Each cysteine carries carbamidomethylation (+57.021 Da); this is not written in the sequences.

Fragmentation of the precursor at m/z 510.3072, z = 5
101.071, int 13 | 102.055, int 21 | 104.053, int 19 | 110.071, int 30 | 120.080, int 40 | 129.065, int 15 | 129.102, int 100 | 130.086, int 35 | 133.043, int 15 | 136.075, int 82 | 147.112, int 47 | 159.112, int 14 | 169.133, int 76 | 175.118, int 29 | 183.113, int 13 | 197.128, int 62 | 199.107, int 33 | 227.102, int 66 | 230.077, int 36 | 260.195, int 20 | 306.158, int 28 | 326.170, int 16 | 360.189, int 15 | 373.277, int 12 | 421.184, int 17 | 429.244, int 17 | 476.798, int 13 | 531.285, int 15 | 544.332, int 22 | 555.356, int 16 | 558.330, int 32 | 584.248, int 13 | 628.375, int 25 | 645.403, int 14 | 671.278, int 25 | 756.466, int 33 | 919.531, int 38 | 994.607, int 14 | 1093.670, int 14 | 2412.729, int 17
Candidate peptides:
- LRGISTKPVYIPEVELNHKLIK - probable, 90%
Modifications: none | Molecular formula: C118H199N31O31 | Monoisotopic mass: 2546.4948 Da | Precursor error: +1.9 ppm | Bond coverage: 9 of 21 | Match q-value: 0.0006 | Protein's organism: Homo sapiens
Peak annotations: 102.055 imm E; 110.071 imm H; 129.102 y1-H2O; 130.086 y1-NH3; 136.075 imm Y; 147.112 y1; 260.195 y2; 326.170 int PEV; 360.189 int PVY; 373.277 y3; 476.798 b9++; 558.330 b10++; 628.375 b6; 756.466 b7; 994.607 y8; 1093.670 y9

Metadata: Organism of origin: Homo sapiens. The digesting enzyme was trypsin. Instrument: LTQ Orbitrap Velos (fragmentation by HCD).